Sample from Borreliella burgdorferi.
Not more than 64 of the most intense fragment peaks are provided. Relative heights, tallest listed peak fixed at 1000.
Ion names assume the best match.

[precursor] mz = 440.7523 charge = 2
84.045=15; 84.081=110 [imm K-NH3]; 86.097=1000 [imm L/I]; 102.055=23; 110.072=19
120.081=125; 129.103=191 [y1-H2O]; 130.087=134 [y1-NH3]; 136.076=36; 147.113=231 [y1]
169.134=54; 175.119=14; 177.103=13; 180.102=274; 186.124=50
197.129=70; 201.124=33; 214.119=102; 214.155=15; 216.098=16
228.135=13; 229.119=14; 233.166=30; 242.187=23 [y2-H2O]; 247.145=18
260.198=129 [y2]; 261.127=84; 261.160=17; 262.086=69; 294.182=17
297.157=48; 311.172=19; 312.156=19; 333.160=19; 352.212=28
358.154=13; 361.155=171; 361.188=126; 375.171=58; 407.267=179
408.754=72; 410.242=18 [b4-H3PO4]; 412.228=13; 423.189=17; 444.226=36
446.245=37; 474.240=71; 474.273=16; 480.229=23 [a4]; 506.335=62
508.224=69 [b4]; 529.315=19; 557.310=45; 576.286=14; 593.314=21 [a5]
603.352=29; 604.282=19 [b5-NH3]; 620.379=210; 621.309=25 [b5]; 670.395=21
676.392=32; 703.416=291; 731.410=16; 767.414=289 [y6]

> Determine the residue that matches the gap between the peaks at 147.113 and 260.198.
The difference is 113.085, which corresponds to leucine or isoleucine (L/I), residue mass 113.084.

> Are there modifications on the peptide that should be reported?
Yes, as follows: phosphorylation on S2.

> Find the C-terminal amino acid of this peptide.
Lysine (K)

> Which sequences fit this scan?
LS(ph)ARILK
Estimated confidence: confident, 99%

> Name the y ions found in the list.
y1, y2 and y6.

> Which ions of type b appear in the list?
b4 and b5.

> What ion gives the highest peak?
m/z 86.097 is identified as imm L/I, representing the immonium ion of leucine or isoleucine.